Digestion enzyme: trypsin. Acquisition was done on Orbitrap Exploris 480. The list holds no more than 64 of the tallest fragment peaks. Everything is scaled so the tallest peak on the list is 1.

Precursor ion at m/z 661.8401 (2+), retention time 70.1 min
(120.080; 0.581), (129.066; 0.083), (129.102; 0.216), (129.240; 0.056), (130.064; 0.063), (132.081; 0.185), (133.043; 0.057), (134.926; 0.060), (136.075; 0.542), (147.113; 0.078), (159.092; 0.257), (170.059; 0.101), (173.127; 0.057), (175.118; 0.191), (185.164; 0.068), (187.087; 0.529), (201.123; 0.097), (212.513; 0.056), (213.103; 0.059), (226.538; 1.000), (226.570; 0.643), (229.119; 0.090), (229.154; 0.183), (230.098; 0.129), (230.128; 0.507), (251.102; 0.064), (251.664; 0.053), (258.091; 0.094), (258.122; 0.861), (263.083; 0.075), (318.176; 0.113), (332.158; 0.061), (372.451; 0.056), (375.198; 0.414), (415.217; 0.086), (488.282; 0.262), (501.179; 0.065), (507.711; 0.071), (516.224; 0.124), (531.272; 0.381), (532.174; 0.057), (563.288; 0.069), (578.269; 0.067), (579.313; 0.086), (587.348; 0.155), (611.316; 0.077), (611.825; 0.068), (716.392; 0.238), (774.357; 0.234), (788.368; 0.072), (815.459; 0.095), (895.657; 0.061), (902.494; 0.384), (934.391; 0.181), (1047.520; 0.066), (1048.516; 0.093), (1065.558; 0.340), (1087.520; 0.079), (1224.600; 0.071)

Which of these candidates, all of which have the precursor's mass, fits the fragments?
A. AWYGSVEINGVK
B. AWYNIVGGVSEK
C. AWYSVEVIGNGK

C, AWYSVEVIGNGK. Count of matched b and y ions: 4 for A, 5 for B and 10 for C.

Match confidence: 0.99
Fragment matches: y1-H2O = 129.102, imm(Y) = 136.075, y1 = 147.113, imm(W) = 159.092, a2 = 230.128, b2 = 258.122, y3 = 318.176, y4 = 375.198, SVEV internal = 415.217, y5 = 488.282, y6 = 587.348, y7 = 716.392, y8 = 815.459, y9 = 902.494, y10 = 1065.558